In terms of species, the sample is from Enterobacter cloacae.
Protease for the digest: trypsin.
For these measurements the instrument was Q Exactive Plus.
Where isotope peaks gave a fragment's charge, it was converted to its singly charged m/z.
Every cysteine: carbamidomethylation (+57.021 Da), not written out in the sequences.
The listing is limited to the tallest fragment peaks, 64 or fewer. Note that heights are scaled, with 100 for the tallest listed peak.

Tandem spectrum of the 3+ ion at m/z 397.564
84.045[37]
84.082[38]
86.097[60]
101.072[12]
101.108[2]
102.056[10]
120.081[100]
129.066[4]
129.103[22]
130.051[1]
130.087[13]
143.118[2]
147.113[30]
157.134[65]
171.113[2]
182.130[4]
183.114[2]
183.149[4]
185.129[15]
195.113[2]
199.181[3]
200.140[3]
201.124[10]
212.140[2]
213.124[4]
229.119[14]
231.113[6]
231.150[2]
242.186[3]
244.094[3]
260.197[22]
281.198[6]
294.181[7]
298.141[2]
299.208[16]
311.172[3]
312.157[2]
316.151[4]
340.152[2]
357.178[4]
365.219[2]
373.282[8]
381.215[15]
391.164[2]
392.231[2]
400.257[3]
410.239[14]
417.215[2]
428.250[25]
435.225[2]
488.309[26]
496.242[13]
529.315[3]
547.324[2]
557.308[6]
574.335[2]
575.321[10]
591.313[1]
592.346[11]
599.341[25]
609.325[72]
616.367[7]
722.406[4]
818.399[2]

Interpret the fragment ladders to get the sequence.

From precursor m/z 397.564 and charge 3+, the neutral mass comes to 1189.670 Da.

y ions in order from the C-terminus, measured from water plus a proton (19.018):
y1 147.113: +128.095 = K
y2 260.197: +113.084 = L/I
y3 373.282: +113.085 = L/I
y4 488.309: +115.027 = D
y5 616.367: +128.058 = Q
Last y -> MH+ (whole peptide): 574.31 = an unassigned stretch

From a start of one proton (1.007), the b ions read from the N-terminal end:
b2 200.140: +199.133 = maybe A + K; order not shown
b3 299.208: +99.068 = V
b4 428.250: +129.042 = E
b5 575.321: +147.071 = F
b7 818.399: +243.078 = maybe D + Q, or E + N; order not shown
Gap from the last b ion to MH+ - H2O: 354.27 = an unassigned stretch

Reading, N- to C-terminus: <gap 199.133>VEFQDLLK (unresolved stretches are given as masses). Any L could be I.

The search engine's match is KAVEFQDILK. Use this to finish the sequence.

199.133 = KA (calculated 199.132)
Whole peptide: calculated 1189.671 Da, measured 1189.670.

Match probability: 99%
Assigned peaks: 147.113 y1; 260.197 y2; 373.282 y3; 488.309 y4; 616.367 y5; 200.140 b2; 299.208 b3; 428.250 b4; 575.321 b5; 818.399 b7; 129.103 y1-H2O; 130.087 y1-NH3; 242.186 y2-H2O; 599.341 y5-NH3; 182.130 b2-H2O; 183.114 b2-NH3; 281.198 b3-H2O; 410.239 b4-H2O; 557.308 b5-H2O; 101.108 a1; 400.257 a4; 547.324 a5; 143.118 int AV-CO; 171.113 int AV; 201.124 int VE-CO; 229.119 int VE; 244.094 int QD; 357.178 int QDI; 391.164 int FQD; 84.045 imm(E-H2O); 84.082 imm(K-NH3); 86.097 imm(L/I); 101.072 imm(Q); 102.056 imm(E); 120.081 imm(F)